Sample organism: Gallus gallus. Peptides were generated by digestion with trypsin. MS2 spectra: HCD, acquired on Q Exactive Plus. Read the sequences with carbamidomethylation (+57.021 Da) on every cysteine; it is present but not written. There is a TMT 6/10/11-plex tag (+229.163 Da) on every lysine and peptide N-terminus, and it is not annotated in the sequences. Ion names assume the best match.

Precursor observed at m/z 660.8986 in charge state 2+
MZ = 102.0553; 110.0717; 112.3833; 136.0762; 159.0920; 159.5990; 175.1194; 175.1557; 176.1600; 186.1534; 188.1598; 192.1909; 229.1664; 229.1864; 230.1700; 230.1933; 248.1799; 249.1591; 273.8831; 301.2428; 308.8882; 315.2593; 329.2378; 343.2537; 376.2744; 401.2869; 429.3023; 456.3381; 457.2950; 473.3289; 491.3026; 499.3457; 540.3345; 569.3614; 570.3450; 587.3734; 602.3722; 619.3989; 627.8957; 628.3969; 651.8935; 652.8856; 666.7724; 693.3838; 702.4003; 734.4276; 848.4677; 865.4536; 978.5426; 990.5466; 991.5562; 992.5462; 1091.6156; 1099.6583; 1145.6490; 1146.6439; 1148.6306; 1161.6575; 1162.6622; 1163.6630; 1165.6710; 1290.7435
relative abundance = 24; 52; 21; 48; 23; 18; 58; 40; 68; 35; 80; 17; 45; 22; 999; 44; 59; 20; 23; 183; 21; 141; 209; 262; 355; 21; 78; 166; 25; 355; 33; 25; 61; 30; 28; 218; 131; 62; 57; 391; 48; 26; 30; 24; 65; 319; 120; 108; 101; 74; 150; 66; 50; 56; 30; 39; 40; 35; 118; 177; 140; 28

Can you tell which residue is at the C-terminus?
K (lysine).

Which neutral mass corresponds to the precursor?
1319.783 Da. Working: subtract the proton mass 1.00728 from the m/z, then multiply by 2.

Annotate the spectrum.
y1 +K (376.2744), y2 +P (473.3289), y3 +N (587.3734), y4 +D (702.4003), y5 +Y (865.4536), y6 +L (978.5426), b1 +L (343.2537), b2 +L (456.3381), b3 +Y (619.3989), b4 +D (734.4276), b5 +N (848.4677), y3-H2O (569.3614), y3-NH3 (570.3450), a1 (315.2593), p-H2O++ (651.8935), imm. Y (136.0762), intact tag (230.1700)

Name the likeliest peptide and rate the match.
LLYDNPK (0.99)

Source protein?
non-specific serine/threonine protein kinase (MAPKAPK3, A0A8V1ACK0), residues 114 to 120.

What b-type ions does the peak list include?
b1, b2, b3, b4 and b5.

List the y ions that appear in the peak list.
y1, y2, y3, y4, y5 and y6.

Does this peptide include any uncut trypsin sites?
No site was missed.